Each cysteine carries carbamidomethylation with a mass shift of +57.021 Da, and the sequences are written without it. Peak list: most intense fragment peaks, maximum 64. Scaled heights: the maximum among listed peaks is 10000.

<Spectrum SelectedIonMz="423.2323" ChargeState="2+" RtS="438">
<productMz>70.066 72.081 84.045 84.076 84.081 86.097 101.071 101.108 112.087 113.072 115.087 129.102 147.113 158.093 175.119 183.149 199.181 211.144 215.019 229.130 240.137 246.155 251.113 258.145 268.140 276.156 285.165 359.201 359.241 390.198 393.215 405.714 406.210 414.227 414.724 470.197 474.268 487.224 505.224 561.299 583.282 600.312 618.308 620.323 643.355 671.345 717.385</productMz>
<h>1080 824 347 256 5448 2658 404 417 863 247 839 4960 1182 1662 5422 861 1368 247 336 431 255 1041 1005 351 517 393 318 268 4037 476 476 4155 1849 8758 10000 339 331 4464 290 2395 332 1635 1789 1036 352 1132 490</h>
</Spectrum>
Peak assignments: 175.119 y1 +R | 246.155 y2 +A | 359.241 y3 +L | 474.268 y4 +D | 561.299 y5 +S | 359.201 y6^2+ +R | 285.165 b2 +QR | 487.224 b4 +SD | 600.312 b5 +L | 671.345 b6 +A | 158.093 y1-NH3 | 229.130 y2-NH3 | 268.140 b2-NH3 | 470.197 b4-NH3 | 583.282 b5-NH3 | 101.071 a1 | 643.355 a6 | 414.227 parent-H2O^2+ | 414.724 parent-NH3^2+ | 84.045 Q-NH3 immonium | 86.097 L/I immonium | 112.087 R-NH3 immonium
Possible identities: {"QRSDLAR": "almost certain, 99%"}
Modifications: none | Formula: C33H60N14O12 | Calculated monoisotopic mass: 844.4515 Da | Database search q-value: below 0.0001 | Residues the ladder does not order: none

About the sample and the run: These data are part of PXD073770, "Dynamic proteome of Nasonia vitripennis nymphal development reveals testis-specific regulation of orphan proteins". Species sampled: Nasonia vitripennis. Proteins were cut into peptides with trypsin. Run on Q Exactive HF.